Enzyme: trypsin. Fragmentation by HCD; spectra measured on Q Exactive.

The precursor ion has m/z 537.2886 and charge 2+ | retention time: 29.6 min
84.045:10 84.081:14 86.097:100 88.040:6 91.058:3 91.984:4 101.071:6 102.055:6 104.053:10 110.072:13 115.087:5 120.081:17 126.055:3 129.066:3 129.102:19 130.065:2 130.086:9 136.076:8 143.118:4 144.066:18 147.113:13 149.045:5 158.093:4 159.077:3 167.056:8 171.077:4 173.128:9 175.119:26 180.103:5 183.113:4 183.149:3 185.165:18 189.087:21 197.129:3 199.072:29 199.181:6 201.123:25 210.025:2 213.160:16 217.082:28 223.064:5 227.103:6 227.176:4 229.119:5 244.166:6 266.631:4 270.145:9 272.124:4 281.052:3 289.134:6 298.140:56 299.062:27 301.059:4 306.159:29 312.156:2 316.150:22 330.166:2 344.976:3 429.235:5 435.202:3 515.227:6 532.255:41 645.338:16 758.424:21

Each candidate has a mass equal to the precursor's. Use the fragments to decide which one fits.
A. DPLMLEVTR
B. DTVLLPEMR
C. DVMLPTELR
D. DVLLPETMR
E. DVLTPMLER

B, sequence DTVLLPEMR. Number of matched b and y ions: 1 for A, 10 for B, 1 for C, 2 for D and 3 for E.

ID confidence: confident
Ion assignments:
* 84.045 = Imm-E-H2O
* 86.097 = Imm-L/I
* 88.040 = a1
* 102.055 = Imm-E
* 104.053 = Imm-M
* 158.093 = y1-NH3
* 173.128 = internal TV-CO
* 175.119 = y1
* 183.113 = internal TV-H2O
* 185.165 = internal VL-CO
* 189.087 = a2
* 199.072 = b2-H2O
* 199.181 = internal LL-CO
* 201.123 = internal TV
* 213.160 = internal VL
* 217.082 = b2
* 227.103 = internal PE
* 227.176 = internal LL
* 266.631 = y4^2+
* 289.134 = y2-NH3
* 298.140 = b3-H2O
* 306.159 = y2
* 316.150 = b3
* 429.235 = b4
* 435.202 = y3
* 515.227 = y4-NH3
* 532.255 = y4
* 645.338 = y5
* 758.424 = y6